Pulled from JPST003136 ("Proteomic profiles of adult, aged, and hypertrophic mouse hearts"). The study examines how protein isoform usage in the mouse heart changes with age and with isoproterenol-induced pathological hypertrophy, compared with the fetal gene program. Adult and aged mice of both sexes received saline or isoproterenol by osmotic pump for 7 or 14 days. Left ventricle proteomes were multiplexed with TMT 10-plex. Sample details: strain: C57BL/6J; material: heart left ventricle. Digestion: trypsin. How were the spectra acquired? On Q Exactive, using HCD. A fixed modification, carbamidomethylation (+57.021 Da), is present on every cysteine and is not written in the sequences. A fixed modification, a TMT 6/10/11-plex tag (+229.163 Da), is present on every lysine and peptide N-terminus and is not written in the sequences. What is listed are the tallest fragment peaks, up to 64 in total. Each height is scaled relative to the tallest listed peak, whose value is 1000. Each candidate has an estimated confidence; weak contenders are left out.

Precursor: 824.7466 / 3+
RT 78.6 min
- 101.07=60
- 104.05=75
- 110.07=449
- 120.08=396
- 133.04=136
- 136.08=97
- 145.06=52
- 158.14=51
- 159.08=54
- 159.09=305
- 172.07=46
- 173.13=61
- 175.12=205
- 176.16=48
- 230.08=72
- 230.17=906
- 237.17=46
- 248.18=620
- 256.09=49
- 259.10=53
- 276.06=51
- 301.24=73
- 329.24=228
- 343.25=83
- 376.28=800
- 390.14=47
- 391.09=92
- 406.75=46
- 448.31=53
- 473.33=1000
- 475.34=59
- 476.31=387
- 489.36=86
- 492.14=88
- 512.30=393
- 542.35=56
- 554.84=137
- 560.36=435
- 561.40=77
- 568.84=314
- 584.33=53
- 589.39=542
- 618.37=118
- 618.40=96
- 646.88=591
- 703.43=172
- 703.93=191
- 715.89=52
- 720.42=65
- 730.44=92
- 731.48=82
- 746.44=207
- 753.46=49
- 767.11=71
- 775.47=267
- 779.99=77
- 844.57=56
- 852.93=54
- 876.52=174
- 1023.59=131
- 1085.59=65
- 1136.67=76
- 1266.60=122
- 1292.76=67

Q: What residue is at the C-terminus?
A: K = lysine.

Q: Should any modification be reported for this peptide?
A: The answer is no.

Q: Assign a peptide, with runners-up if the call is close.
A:
1. VFIWTCDDASGNMWSPK (0.90)

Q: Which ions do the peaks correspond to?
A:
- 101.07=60 ?
- 104.05=75 imm M
- 110.07=449 ?
- 120.08=396 imm F
- 133.04=136 imm C(cam)
- 136.08=97 ?
- 145.06=52 internal SG
- 158.14=51 ?
- 159.08=54 internal AS
- 159.09=305 imm W
- 172.07=46 internal GN
- 173.13=61 ?
- 175.12=205 ?
- 176.16=48 ?
- 230.08=72 ?
- 230.17=906 cleaved tag
- 237.17=46 y2^2
- 248.18=620 ?
- 256.09=49 ?
- 259.10=53 internal SGN
- 276.06=51 internal CD
- 301.24=73 a1
- 329.24=228 b1
- 343.25=83 ?
- 376.28=800 y1
- 390.14=47 internal SGNM
- 391.09=92 internal CDD
- 406.75=46 ?
- 448.31=53 a2
- 473.33=1000 y2
- 475.34=59 ?
- 476.31=387 b2
- 489.36=86 ?
- 492.14=88 internal TCDD
- 512.30=393 ?
- 542.35=56 y3-18
- 554.84=137 ?
- 560.36=435 y3
- 561.40=77 a3
- 568.84=314 ?
- 584.33=53 ?
- 589.39=542 b3
- 618.37=118 ?
- 618.40=96 ?
- 646.88=591 ?
- 703.43=172 ?
- 703.93=191 ?
- 715.89=52 ?
- 720.42=65 ?
- 730.44=92 ?
- 731.48=82 ?
- 746.44=207 y4
- 753.46=49 ?
- 767.11=71 ?
- 775.47=267 b4
- 779.99=77 ?
- 844.57=56 ?
- 852.93=54 ?
- 876.52=174 b5
- 1023.59=131 ?
- 1085.59=65 ?
- 1136.67=76 ?
- 1266.60=122 b8
- 1292.76=67 ?

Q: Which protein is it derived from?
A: Protein SEC13 homolog (Sec13, Q9D1M0), residues 240 to 256.

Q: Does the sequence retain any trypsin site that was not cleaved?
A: Count: 0.